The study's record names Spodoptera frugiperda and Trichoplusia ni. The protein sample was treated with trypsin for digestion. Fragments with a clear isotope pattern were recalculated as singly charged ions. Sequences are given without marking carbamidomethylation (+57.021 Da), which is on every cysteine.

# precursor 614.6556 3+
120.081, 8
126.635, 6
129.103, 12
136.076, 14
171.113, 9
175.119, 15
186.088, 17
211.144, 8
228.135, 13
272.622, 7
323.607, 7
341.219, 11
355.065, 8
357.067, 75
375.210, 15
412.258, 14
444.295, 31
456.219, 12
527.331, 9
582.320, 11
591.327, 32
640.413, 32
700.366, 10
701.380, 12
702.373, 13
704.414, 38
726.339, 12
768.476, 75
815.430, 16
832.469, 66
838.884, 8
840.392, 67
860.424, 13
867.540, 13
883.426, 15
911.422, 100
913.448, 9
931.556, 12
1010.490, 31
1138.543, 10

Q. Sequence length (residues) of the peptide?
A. 17 residues long.

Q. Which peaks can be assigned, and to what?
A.
- y1 +R, 175.119
- y4 +GVL, 444.295
- y5 +M[Oxidation], 591.327
- y6 +L, 704.414
- y7 +Q, 832.469
- y8 +V, 931.556
- b6, 726.339
- b8 +GG, 840.392
- b9 +A, 911.422
- b9²⁺, 456.219
- b10 +V, 1010.490
- b11 +Q, 1138.543
- y5-CH4SO, 527.331
- y6-CH4SO, 640.413
- y7-CH4SO, 768.476
- y7-NH3, 815.430
- y8-CH4SO, 867.540
- a9, 883.426
- int(LG), 171.113
- int(GGA), 186.088
- int(VQ), 228.135
- int(VQL), 341.219
- int(AVQL), 412.258

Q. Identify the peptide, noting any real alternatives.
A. DRDPELGGAVQLM[Oxidation]GVLR
Confidence in the match: firm